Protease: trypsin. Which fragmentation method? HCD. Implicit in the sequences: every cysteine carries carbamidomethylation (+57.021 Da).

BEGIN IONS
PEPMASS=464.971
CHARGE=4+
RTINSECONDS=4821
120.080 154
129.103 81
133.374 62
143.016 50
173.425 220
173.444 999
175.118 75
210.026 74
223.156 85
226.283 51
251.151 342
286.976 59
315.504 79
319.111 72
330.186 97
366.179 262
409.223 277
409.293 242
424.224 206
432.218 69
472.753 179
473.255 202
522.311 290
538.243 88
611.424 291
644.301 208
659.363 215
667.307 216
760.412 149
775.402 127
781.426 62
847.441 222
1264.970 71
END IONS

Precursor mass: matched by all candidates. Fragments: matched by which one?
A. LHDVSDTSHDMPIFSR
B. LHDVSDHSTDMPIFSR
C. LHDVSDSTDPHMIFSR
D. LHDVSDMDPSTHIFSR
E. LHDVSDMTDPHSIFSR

D, LHDVSDMDPSTHIFSR.

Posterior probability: 0.99
Peaks accounted for:
  120.080 imm(F)
  175.118 y1
  223.156 a2
  251.151 b2
  315.504 y8 3+
  330.186 y5 2+
  366.179 b3
  409.223 y3
  424.224 y7 2+
  472.753 y8 2+
  473.255 y8 2+ isotope
  522.311 y4
  644.301 y11-H2O 2+
  659.363 y5
  667.307 b6
  760.412 y6
  847.441 y7